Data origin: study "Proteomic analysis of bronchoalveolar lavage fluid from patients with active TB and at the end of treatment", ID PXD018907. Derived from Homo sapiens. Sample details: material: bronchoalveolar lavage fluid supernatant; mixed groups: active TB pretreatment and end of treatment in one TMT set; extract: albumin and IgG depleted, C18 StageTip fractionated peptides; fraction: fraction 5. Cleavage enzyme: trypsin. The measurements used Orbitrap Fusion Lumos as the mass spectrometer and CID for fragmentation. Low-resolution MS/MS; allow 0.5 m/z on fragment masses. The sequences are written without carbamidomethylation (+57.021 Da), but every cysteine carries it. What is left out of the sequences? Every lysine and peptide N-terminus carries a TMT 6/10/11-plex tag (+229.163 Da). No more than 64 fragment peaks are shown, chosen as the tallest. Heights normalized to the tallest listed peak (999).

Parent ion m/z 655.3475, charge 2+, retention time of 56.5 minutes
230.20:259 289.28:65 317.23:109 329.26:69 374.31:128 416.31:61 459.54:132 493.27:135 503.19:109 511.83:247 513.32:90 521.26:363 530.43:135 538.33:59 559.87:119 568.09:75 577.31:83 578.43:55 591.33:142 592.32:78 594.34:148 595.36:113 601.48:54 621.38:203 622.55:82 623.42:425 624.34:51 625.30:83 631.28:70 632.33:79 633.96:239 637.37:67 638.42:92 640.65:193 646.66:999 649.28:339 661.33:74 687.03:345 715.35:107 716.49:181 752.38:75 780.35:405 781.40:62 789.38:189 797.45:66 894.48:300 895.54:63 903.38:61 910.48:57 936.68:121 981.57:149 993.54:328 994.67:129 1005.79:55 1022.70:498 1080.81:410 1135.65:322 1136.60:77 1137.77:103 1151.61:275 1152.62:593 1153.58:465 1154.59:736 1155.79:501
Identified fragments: y3 (416.31), y4 (530.43), y5 (661.33), y6 (789.38), y8 (993.54), b1 (317.23), b2 (374.31), b3 (521.26), b4 (649.28), b5 (780.35), b6 (894.48), b8 (1135.65), y4-NH3 (513.32), b3-H2O (503.19), b4-H2O (631.28), b4-NH3 (632.33), a1 (289.28), a3 (493.27), a4 (621.38), a5 (752.38), p-H2O²⁺ (646.66), b5 M+1 (781.40), b6 M+1 (895.54), y8 M+1 (994.67), b8 M+1 (1136.60)
Shortlist:
#1 SGFQMNQLR, 0.99
Molecular formula: C53[13C]4H93N16[15N]O16S; Precursor error: -0.5 ppm; Share of listed intensity explained: 39%; Backbone bonds with an ion: 7 of 8; Taxon: Homo sapiens; Peptide ends: one end was not made by the enzyme; Order not shown by the fragments: Q7-L8